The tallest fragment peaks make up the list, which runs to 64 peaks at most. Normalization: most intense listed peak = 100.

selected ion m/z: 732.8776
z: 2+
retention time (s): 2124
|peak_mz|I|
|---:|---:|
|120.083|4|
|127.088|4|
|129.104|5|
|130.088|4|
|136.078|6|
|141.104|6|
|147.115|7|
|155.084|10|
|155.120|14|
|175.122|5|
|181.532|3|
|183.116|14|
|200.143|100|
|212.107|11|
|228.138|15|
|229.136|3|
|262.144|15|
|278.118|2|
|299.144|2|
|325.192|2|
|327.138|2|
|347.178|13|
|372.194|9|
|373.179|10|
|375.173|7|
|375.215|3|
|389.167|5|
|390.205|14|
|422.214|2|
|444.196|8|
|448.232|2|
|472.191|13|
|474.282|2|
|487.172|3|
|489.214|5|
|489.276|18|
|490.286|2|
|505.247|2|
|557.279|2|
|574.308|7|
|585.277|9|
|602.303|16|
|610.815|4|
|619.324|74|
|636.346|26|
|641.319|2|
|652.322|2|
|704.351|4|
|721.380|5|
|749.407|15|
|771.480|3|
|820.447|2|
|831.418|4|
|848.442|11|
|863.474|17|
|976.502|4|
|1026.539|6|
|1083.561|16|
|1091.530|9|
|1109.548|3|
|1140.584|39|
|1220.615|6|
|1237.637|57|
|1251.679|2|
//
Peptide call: NIPGGYNLFVQDK
Reliability: confident
Not ruled out: none
Mods: none
Molecular formula: C67H101N17O20
Intensity explained: 77%
Bonds covered: 11 of 12
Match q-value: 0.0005
Protein's organism: Drosophila melanogaster
Measured neutral mass: 1463.741 Da
Residues the ladder does not order: N1-I2
Peak annotations:
200.143: a2
619.324: y11++
1237.637: y11
1140.584: y10
636.346: y5
489.276: y4
863.474: y7
602.303: b6
1083.561: y9
228.138: b2
262.144: y2
390.205: y3
212.107: internal-PGG
155.084: internal-PG
373.179: y3-NH3
585.277: b6-NH3
372.194: y3-H2O
574.308: a6
147.115: y1
375.173: internal-PGGY
1026.539: y8
136.078: immonium Y
1220.615: y11-NH3
489.214: internal-PGGYN
129.104: y1-H2O
610.815: y11-NH3++
976.502: b9
130.088: y1-NH3
127.088: internal-PG-CO
120.083: immonium F
375.215: y6++
474.282: internal-NLFV
422.214: b5-NH3
325.192: b3
278.118: internal-YN

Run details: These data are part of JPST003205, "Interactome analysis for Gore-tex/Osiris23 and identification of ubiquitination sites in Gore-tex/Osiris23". Taxon: Drosophila melanogaster. Experimental condition: strain: Schneider 2 (S2) cells; material: cultured cells; medium: Sf-900II serum-free medium. Digestion: trypsin.